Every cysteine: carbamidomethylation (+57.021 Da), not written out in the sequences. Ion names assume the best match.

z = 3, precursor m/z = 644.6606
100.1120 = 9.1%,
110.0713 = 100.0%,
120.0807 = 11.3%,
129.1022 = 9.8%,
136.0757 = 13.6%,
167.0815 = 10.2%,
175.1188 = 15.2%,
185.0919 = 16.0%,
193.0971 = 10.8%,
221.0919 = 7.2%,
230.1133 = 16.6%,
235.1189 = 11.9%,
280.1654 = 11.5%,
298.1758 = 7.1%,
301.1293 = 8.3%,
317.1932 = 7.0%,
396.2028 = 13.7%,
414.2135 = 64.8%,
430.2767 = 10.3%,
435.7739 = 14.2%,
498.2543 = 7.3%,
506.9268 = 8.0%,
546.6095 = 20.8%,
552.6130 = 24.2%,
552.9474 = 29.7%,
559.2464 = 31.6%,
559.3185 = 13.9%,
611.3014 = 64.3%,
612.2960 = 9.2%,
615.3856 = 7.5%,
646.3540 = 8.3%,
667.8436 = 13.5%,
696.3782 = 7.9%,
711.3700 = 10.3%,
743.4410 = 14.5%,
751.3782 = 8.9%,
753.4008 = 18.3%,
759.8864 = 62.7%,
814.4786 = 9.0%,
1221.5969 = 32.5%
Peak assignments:
175.12,y1 +R
317.19,y3 +AA
430.28,y4 +I
559.32,y5 +E
280.17,y5++
696.38,y6 +H
753.40,y7 +G
498.25,y9++ +NQ
1221.60,y11 +PE
611.30,y11++
667.84,y12++ +L
759.89,y14++ +PS
506.93,y14+++
552.61,y15+++ +H
414.21,b3 +LYH
751.38,y14-NH3++
396.20,b3-H2O
167.08,internal PS-H2O
185.09,internal PS
235.12,internal HP
298.18,internal PSL
301.13,internal YH
110.07,H immonium
136.08,Y immonium
552.95,y15+++ isotope
Top candidate: LYHPSLPENQGHEIAAR (99%)
Mods: none
Elemental formula: C85H130N26O26
Theoretical neutral mass: 1930.9650 Da
Share of listed intensity explained: 75%
Bond coverage: 11 of 16
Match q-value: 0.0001
Residues whose order the peaks leave open: L1-Y2, P4-S5, P7-E8, N9-Q10

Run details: Peptides were generated by digestion with trypsin. The peptide ions were fragmented by HCD; the mass spectrometer was Orbitrap Exploris 480.